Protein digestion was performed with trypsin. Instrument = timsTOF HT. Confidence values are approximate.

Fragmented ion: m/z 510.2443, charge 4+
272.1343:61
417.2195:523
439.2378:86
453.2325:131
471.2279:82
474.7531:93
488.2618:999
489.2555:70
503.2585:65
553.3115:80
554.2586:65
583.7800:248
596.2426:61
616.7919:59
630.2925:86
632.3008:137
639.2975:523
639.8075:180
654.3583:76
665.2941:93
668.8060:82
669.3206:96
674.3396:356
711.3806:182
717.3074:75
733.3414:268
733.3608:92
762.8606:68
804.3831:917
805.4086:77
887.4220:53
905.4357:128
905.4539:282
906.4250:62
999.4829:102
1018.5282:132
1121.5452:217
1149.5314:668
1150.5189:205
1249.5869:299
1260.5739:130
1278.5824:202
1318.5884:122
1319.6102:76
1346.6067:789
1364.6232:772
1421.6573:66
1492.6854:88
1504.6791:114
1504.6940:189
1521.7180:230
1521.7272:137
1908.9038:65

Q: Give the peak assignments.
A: 417.2195 y3 +QNR, 488.2618 y4 +A, 674.3396 y5 +W, 1908.9038 y16, 553.3115 b5, 654.3583 b6 +T, 711.3806 b7 +G, 905.4539 b8 +H[+57.0215], 453.2325 b8++, 1149.5314 b10 +DE, 639.2975 b11++ +Q, 1364.6232 b12 +S, 272.1343 y2-NH3, 471.2279 y4-NH3, 1260.5739 b11-NH3, 630.2925 b11-H2O++, 1346.6067 b12-H2O

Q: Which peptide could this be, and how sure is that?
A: ERPVATGH[+57.0215]DEQSWAQNR (prob. 0.85)

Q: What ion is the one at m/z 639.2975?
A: m/z 639.2975, ion b11++, the first 11 residues (ERPVATGHDEQ), charge 2+.

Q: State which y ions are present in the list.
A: y3, y4, y5 and y16.